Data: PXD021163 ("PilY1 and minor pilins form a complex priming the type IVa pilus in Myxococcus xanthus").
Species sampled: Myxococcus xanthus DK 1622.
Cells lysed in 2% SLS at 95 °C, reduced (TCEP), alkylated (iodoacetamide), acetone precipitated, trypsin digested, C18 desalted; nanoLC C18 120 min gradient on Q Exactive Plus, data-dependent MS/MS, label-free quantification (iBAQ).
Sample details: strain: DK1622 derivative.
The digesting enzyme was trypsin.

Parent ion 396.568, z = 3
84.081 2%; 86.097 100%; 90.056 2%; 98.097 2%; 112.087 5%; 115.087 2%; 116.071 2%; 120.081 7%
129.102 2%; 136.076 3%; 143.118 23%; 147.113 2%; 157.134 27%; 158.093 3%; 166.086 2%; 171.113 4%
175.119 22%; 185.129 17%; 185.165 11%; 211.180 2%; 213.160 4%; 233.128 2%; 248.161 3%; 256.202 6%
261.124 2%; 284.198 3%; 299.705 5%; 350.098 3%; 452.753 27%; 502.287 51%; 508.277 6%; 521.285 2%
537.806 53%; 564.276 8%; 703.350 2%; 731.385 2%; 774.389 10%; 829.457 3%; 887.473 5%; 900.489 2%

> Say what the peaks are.
y(1) +R: 175.119
y(4) +PYE: 564.276
y(7)²⁺ +IAR: 452.753
y(8)²⁺ +V: 502.287
y(9)²⁺ +A: 537.806
b(2) +LA: 185.129
b(3) +V: 284.198
y(1)-NH3: 158.093
y(5)-NH3: 703.350
y(6)-NH3: 774.389
y(7)-NH3: 887.473
a(2): 157.134
a(3): 256.202
AV-CO internal: 143.118
AV internal: 171.113
VI-CO internal: 185.165
VI internal: 213.160
PY-CO internal: 233.128
PY internal: 261.124
immonium L/I: 86.097
immonium R-NH3: 112.087
immonium Y: 136.076

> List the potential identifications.
LAVIARPYER
Assignment confidence: near certain

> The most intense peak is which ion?
Ion immonium L/I is the peak at m/z 86.097: the immonium ion of leucine or isoleucine.